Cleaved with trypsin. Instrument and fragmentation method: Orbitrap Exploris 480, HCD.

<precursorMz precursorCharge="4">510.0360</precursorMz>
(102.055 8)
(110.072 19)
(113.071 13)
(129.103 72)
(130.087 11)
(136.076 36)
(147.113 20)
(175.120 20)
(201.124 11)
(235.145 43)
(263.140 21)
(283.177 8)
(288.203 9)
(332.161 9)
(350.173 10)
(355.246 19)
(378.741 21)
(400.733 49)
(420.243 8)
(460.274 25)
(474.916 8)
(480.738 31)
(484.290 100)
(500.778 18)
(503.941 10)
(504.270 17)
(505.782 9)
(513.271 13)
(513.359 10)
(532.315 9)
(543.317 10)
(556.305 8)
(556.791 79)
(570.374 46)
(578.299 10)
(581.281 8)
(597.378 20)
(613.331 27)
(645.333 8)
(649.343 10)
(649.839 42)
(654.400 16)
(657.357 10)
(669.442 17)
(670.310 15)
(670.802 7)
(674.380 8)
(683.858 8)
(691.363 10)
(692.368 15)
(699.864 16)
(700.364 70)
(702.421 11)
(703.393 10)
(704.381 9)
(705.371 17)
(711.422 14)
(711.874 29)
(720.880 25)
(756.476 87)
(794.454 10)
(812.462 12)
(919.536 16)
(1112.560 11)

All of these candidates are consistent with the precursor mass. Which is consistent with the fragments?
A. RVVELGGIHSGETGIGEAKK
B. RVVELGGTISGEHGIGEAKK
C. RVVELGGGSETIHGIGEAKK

Answer: B
Number of matched b and y ions: 10 for A, 16 for B and 11 for C.

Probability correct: 0.99
Annotation:
- immonium E, 102.06
- immonium H, 110.07
- y1-H2O, 129.10
- y1-NH3, 130.09
- y1, 147.11
- b3, 355.25
- y8++, 420.24
- b4, 484.29
- y10-H2O++, 504.27
- parent-NH3++++, 505.78
- y10++, 513.27
- y5, 532.32
- y11++, 556.79
- b5, 597.38
- y12++, 613.33
- b6, 654.40
- y14-NH3++, 683.86
- y14++, 692.37
- y7, 702.42
- b7, 711.42
- y15-H2O++, 711.87
- y15++, 720.88
- b8-H2O, 794.45
- b8, 812.46
- y11, 1112.56